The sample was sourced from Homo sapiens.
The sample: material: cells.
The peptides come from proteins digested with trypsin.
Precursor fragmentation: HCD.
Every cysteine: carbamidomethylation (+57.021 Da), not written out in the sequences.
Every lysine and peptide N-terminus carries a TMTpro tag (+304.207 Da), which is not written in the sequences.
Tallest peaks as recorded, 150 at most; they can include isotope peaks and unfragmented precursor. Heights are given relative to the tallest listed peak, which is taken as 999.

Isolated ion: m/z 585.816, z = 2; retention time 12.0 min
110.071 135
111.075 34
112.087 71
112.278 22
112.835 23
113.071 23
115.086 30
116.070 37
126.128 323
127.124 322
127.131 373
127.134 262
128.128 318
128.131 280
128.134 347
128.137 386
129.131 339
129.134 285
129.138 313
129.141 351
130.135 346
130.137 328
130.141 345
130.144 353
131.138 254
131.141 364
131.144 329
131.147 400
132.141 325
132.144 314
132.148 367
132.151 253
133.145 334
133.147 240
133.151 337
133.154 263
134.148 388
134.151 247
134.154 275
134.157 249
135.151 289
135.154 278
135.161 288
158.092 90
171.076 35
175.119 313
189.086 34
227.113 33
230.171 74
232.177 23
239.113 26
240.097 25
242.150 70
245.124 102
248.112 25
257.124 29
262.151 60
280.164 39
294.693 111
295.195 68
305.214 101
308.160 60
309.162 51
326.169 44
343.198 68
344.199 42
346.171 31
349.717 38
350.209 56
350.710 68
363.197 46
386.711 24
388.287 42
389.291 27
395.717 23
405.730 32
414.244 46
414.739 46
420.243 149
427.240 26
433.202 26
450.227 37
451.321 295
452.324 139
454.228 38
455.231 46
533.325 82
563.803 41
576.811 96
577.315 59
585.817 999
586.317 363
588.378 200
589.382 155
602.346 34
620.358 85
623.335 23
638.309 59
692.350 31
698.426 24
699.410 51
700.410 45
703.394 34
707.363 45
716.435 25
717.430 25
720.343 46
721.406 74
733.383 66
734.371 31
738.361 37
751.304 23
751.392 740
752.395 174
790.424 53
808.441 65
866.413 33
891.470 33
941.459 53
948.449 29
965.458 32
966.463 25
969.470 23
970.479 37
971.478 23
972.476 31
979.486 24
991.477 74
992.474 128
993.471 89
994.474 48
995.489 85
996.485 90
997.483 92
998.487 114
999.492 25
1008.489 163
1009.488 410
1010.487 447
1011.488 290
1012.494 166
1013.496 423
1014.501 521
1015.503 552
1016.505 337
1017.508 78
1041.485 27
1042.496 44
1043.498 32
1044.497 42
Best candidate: DLSTSTSR
Confidence: 99%
Alternative assignments: -
Calculated mass: 1169.6213 Da; Bonds covered: 7 of 7; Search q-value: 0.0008; Protein: Zinc finger CCCH domain-containing protein 7A (ZC3H7A, Q8IWR0); Residues: 370-377; Neutral mass: 1169.617 Da; Order taken from the database: none
Ions assigned: 112.087 immonium R-NH3, 126.128 reporter ion, 127.124 reporter ion, 127.131 reporter ion, 127.134 reporter ion, 128.128 reporter ion, 128.131 reporter ion, 128.134 reporter ion, 128.137 reporter ion, 129.131 reporter ion, 129.134 reporter ion, 129.138 reporter ion, 129.141 reporter ion, 130.135 reporter ion, 130.137 reporter ion, 130.141 reporter ion, 130.144 reporter ion, 131.138 reporter ion, 131.141 reporter ion, 131.144 reporter ion, 131.147 reporter ion, 132.141 reporter ion, 132.144 reporter ion, 132.148 reporter ion, 132.151 reporter ion, 133.145 reporter ion, 133.147 reporter ion, 133.151 reporter ion, 133.154 reporter ion, 134.148 reporter ion, 134.151 reporter ion, 134.154 reporter ion, 134.157 reporter ion, 135.151 reporter ion, 135.154 reporter ion, 135.161 reporter ion, 158.092 y1-NH3, 175.119 y1, 245.124 y2-NH3, 262.151 y2, 305.214 cleaved tag, 346.171 y3-NH3, 363.197 y3, 420.243 b1, 433.202 y4-NH3, 450.227 y4, 533.325 b2, 576.811 precursor-H2O++, 577.315 precursor-H2O++ 13C, 585.817 precursor++, 586.317 precursor++ 13C, 602.346 b3-H2O, 620.358 b3, 638.309 y6, 703.394 b4-H2O, 721.406 b4, 733.383 y7-H2O, 734.371 y7-NH3, 751.392 y7, 752.395 y7 13C, 790.424 b5-H2O, 808.441 b5, 891.470 b6-H2O